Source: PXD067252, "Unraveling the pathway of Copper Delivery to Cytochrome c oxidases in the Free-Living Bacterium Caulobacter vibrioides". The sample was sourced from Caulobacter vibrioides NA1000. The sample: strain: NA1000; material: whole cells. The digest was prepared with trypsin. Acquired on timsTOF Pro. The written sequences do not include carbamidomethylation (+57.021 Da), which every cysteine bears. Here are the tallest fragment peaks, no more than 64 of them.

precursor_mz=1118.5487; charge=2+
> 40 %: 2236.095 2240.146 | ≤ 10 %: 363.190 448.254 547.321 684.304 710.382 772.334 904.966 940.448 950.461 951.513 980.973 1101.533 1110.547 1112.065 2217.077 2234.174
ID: NYKDYSTWNLGLAYALTDK [60%]; else another sequence or form [40%]
Precursor neutral mass: 2235.083 Da
Matched peaks: y3 at 363.190, b5 at 684.304, y6 at 710.382, y9 at 951.513, prec at 2236.095